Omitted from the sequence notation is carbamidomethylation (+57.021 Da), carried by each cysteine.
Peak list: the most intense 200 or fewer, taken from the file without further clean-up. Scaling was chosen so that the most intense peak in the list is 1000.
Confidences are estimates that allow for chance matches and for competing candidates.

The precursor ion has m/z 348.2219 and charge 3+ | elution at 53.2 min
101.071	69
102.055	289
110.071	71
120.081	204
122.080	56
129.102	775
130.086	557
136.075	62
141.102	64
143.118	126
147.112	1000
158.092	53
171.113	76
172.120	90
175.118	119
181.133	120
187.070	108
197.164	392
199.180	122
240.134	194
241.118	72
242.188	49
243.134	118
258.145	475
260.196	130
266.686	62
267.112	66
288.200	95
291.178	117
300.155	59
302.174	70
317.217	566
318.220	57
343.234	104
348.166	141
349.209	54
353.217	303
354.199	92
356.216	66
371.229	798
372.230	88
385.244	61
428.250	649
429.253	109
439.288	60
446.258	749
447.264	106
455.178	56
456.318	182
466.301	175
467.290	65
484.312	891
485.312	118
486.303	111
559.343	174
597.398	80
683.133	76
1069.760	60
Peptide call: KEILIEGLK (near certain)
PTMs: none
Molecular formula: C48H87N11O14
Theoretical neutral mass: 1041.6434 Da
Share of listed intensity explained: 79%
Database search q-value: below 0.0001
Species: Marchantia polymorpha
Residues the ladder does not order: K1-E2
Marked peaks: 102.055 = immonium E | 129.102 = y1-H2O | 130.086 = y1-NH3 | 143.118 = int GL-CO | 147.112 = y1 | 171.113 = int GL | 187.070 = int EG | 240.134 = b2-H2O | 241.118 = b2-NH3 | 242.188 = y2-H2O | 243.134 = int EI | 258.145 = b2 | 260.196 = y2 | 300.155 = int IEG | 317.217 = y3 | 318.220 = y3 iso1 | 343.234 = a3 | 353.217 = b3-H2O | 354.199 = b3-NH3 | 356.216 = int EIL | 371.229 = b3 | 372.230 = b3 iso1 | 428.250 = y4-H2O | 429.253 = y4-H2O iso1 | 446.258 = y4 | 447.264 = y4 iso1 | 456.318 = a4 | 466.301 = b4-H2O | 467.290 = b4-NH3 | 484.312 = b4 | 485.312 = b4 iso1 | 559.343 = y5 | 597.398 = b5

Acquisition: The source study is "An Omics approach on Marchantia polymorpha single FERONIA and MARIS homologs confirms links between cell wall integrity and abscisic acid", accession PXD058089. Species sampled: Marchantia polymorpha. Conditions of this sample: run type: fraction series; material: thallus with rhizoids; pooled conditions: Tak-1, Tak-2, Mpfer-1, Mpmri-1; extract: strong cation exchange fractionation; fraction: SCX fraction 8. The peptides result from digestion with trypsin. Run on Q Exactive Plus, fragmented with HCD.